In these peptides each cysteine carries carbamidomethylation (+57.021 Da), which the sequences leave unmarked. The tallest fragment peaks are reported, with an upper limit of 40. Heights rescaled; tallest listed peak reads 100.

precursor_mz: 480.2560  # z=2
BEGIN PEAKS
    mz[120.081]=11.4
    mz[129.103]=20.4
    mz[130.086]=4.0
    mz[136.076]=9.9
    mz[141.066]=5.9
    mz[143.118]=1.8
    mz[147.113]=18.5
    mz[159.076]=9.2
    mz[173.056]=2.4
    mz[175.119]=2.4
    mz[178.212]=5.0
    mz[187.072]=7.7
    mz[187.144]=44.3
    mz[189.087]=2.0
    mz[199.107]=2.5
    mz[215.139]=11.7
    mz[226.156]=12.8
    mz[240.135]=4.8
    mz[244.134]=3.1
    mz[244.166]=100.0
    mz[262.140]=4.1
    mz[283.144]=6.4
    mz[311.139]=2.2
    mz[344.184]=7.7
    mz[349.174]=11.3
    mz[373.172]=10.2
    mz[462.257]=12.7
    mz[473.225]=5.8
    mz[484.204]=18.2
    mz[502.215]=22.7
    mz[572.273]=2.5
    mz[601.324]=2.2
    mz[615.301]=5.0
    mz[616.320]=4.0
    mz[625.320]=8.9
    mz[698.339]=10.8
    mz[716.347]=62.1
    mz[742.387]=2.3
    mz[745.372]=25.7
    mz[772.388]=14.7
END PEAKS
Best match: TLEEKDPK [99%]
Mods: none; Calculated mass: 958.4971 Da; Cleavages seen: 6 of 7; Precursor neutral mass: 958.497 Da; Termini: one end was not made by the enzyme; Residues the ladder does not order: T1-L2
Annotation: y(1)-18 at 129.103, y(1)-17 at 130.086, y(1) at 147.113, a(2) at 187.144, b(2) at 215.139, y(2)-18 at 226.156, y(2) at 244.166, b(3) at 344.184, internal EKD at 373.172, b(4) at 473.225, internal EEKD at 502.215, b(5) at 601.324, b(6)-18 at 698.339, b(6) at 716.347, y(6) at 745.372

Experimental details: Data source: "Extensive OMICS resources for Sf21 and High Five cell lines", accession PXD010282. Organisms in this study: Spodoptera frugiperda and Trichoplusia ni. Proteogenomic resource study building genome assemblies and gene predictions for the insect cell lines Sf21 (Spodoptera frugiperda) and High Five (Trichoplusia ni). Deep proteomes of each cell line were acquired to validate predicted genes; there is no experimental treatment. Sample details: strain: High Five; material: cells; extract: tryptic peptides, high pH reversed-phase prefractionated; method: MaxQuant Andromeda peak list, HCD FTMS. Digest: trypsin. The peak lists were processed by MaxQuant, which moves fragments of known charge to their 1+ m/z.